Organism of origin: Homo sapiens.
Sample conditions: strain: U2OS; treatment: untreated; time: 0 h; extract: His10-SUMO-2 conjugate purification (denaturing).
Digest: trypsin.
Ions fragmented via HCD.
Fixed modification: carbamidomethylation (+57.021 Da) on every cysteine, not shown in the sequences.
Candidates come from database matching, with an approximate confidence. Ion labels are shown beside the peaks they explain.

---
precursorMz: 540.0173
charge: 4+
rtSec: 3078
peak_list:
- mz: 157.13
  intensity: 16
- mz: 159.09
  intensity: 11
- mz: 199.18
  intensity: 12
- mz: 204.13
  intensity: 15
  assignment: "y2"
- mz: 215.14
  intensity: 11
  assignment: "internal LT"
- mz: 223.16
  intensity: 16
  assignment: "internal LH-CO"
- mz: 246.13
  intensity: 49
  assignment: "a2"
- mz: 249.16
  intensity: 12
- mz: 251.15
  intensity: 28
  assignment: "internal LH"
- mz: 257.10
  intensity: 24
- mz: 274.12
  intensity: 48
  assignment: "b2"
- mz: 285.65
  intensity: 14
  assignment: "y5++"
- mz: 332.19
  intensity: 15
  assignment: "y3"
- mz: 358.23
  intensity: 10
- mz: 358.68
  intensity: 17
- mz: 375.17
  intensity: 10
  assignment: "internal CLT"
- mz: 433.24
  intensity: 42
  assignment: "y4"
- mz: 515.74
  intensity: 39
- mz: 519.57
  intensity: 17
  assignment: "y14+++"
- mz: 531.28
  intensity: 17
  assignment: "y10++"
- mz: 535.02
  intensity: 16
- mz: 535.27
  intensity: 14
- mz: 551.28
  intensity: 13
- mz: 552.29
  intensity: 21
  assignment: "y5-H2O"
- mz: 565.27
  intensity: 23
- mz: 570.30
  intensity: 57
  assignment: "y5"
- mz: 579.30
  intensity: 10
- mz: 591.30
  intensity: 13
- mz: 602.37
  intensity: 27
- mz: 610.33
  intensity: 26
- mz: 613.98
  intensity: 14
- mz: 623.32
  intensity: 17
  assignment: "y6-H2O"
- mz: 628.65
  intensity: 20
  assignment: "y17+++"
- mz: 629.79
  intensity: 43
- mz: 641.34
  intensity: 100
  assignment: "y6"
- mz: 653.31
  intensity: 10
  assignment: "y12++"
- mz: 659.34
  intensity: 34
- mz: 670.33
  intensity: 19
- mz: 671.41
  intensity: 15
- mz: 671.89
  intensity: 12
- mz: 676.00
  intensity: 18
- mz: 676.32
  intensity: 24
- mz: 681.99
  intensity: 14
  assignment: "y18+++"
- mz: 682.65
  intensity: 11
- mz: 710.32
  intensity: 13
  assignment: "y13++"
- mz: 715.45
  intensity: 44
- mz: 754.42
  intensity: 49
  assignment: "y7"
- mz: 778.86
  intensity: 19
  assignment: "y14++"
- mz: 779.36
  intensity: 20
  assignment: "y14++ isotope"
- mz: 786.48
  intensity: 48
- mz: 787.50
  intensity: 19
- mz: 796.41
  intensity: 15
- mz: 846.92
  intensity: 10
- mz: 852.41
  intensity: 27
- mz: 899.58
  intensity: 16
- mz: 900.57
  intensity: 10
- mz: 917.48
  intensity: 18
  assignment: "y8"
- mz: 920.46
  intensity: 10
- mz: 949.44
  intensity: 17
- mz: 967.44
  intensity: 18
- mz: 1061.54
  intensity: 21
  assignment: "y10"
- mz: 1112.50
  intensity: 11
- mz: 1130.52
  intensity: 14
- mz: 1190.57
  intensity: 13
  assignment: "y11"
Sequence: LCLTLHNN(deam)EGSYLAHTQGK 80%; LCLTLHN(deam)NEGSYLAHTQGK 15%
Positional isomers that this scan does not fully resolve.
Source protein: Splicing factor 3A subunit 2 (SF3A2, Q15428)